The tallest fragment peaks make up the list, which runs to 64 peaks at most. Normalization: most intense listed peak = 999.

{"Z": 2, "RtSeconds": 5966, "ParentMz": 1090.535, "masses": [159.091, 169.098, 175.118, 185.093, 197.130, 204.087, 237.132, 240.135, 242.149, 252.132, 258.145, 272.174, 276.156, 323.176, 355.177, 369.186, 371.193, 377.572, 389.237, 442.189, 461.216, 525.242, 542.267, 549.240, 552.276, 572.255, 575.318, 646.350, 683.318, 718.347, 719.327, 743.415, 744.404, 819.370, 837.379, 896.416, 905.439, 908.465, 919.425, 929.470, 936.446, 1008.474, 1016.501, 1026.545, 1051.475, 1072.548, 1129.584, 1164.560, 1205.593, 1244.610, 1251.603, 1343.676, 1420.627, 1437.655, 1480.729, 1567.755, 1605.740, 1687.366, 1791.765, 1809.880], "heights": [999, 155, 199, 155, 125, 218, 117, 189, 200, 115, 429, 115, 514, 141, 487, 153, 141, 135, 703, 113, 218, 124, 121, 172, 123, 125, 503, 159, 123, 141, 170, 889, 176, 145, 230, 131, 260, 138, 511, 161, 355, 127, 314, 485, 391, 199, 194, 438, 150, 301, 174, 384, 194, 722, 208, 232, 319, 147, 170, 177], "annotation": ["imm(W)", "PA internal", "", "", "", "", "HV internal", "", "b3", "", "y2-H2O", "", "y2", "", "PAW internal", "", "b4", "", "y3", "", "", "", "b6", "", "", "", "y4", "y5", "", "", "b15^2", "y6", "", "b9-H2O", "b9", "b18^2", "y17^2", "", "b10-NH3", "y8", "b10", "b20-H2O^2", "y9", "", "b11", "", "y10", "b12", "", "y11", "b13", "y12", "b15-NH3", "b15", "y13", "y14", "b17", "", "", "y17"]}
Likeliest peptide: AAVENGASHVDISGEPAWIEK [99%]
Modified residues: none | Elemental formula: C95H146N26O33 | Calculated mass: 2179.0546 Da | Protein: Lipid droplet localized protein (ldp-1, Q9GZE9) | Species: Caenorhabditis elegans | Precursor neutral mass: 2179.055 Da | Order not fixed by the main ion series: A1-V3, N5-G6, G14-E15, E20-K21

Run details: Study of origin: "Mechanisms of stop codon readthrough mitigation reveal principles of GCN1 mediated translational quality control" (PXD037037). Species in the dataset: Caenorhabditis elegans and Homo sapiens. Digest: trypsin. Spectra from Q Exactive HF, fragmentation method HCD.